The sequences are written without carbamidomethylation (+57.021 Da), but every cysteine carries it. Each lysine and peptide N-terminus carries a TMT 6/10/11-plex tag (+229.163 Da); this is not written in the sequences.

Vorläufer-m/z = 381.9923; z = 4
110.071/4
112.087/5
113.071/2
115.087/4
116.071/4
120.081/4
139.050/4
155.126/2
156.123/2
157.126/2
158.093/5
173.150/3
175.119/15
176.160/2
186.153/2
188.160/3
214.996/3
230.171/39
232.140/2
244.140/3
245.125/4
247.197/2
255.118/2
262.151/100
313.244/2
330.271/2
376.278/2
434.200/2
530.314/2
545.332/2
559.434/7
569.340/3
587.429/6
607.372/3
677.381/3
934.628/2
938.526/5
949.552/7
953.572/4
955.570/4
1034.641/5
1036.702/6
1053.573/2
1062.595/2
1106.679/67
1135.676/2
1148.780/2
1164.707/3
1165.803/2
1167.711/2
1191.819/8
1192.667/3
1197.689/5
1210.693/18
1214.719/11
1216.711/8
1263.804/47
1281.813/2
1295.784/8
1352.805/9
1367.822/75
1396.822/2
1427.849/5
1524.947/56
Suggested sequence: KFKGDSR
ID confidence: 99%
Theoretical neutral mass: 1523.9392 Da | Matched intensity: 49% | Bonds covered: 5 of 6 | From protein: Polypyrimidine tract-binding protein 1 (PTBP1, P26599) | Residues: 46-52 | Protein's organism: Homo sapiens | Order taken from the database: F2-K3
Ions assigned: 175.119 y1, 262.151 y2, 434.200 y4, 938.526 y6, 587.429 b1, 1148.780 b4, 1263.804 b5, 158.093 y1-NH3, 244.140 y2-H2O, 245.125 y2-NH3, 559.434 a1, 1524.947 precursor, 530.314 internal KGD, 677.381 internal FKGD, 112.087 Imm-R-NH3, 120.081 Imm-F, 230.171 cleaved tag

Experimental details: Sample: Homo sapiens. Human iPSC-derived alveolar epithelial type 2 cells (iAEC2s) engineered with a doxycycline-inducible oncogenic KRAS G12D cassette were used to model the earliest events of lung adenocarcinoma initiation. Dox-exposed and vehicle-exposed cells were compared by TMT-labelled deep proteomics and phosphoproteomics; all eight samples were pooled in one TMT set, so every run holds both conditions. Conditions of this sample: strain: iPSC line with NKX2-1 GFP and SFTPC tdTomato reporters; material: iPSC-derived alveolar epithelial type 2 cells; genotype: doxycycline-inducible KRAS G12D in AAVS1; extract: phosphopeptide enrichment; tmt mix: doxycycline vs vehicle. Enzyme: trypsin. Run on Q Exactive HF-X. Fragments with a clear isotope pattern were recalculated as singly charged ions.